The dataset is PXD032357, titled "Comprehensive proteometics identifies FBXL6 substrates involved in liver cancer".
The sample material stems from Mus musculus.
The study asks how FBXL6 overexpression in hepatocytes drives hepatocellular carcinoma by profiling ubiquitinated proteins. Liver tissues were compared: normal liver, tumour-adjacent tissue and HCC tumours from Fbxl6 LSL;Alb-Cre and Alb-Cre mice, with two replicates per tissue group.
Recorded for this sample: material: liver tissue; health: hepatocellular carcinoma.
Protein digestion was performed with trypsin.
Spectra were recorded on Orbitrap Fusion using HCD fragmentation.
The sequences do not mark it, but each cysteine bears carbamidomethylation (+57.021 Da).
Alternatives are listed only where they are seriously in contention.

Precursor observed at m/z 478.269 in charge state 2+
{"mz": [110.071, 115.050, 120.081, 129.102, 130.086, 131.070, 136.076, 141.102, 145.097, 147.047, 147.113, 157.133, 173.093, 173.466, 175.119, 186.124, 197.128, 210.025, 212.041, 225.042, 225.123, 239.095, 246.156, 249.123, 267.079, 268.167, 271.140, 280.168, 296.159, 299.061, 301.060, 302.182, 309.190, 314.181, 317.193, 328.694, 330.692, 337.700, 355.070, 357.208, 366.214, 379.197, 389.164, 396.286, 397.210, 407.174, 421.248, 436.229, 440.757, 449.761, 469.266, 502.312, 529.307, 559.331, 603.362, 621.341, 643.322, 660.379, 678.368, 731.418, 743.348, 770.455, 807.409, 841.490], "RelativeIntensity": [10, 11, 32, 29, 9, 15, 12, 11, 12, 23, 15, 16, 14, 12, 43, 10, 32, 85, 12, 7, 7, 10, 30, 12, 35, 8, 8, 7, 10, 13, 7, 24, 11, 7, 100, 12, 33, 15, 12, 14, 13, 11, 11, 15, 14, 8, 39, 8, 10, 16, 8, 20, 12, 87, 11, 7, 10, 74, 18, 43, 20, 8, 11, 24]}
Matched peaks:
175.119  y1
246.156  y2
317.193  y3
559.331  y4
280.168  y4++
660.379  y5
330.692  y5++
731.418  y6
366.214  y6++
225.123  b2
296.159  b3
397.210  b4
357.208  y6-H2O++
379.197  b4-H2O
621.341  b5-H2O
197.128  a2
268.167  a3
469.266  p-H2O++
145.097  internal AT-CO
173.093  internal AT
314.181  internal K[+114.0429]A
Suggested sequence: [-17.0265]-QLATK[+114.0429]AAR
Assignment confidence: 0.99
Chemical formula: C40H70N14O13; Theoretical neutral mass: 954.5247 Da; Stretches of unproven order: Q1-L2